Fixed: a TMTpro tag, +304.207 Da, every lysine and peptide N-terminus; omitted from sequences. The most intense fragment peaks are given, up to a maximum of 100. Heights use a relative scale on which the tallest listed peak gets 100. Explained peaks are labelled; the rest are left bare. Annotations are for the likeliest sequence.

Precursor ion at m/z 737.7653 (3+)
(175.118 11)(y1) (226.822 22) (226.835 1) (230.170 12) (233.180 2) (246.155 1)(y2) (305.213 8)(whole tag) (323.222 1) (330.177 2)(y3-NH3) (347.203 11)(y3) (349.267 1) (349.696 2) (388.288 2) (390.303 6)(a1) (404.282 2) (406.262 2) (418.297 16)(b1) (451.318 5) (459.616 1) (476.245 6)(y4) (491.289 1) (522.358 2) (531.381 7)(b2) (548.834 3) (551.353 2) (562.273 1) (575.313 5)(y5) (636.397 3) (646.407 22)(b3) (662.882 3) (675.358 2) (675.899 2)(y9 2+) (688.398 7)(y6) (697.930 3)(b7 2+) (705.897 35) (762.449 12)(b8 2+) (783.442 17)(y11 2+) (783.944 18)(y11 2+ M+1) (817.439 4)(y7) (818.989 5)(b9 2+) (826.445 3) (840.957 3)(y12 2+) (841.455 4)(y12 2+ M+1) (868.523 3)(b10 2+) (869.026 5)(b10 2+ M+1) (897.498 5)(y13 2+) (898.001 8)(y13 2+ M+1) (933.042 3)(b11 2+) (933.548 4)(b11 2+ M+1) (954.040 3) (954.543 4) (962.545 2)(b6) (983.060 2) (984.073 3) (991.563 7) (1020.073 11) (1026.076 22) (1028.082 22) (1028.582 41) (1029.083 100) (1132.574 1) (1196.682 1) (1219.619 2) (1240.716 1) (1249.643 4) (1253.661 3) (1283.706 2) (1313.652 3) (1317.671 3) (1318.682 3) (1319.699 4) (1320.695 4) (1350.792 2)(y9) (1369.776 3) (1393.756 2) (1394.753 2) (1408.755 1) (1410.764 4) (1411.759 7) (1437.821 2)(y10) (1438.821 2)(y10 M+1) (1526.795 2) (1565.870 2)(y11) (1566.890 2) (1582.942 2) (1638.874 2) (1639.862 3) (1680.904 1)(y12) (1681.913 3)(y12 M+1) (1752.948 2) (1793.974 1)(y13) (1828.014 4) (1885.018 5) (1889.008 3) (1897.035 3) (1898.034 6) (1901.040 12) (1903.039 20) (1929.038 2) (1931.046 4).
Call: LLDQSTKEIVETAR
Estimated probability: 99%
Competing matches: none
Mods: only the fixed ones | Chemical formula: C84[13C]14H169N21[15N]4O31 | Calculated monoisotopic mass: 2210.2767 Da | Intensity explained: 32% | Taxon: Bdellovibrio bacteriovorus | Measured neutral mass: 2210.274 Da | Residues the ladder does not order: none
Looks chimeric with: VFM[+15.9949]QPASEGTGIIAGGAMR/3 at m/z 738.38, with b2 551.353, y6 562.273, y7 675.358, b4 826.445, y12 1132.574

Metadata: The sample is from Bdellovibrio bacteriovorus HD100. Conditions of this sample: strain: HD100 and K-12 MG1655; material: cell pellet; genotype: wild type; medium: Ca/HEPES buffer. The peptides result from digestion with trypsin. Instrument | Orbitrap Fusion Lumos.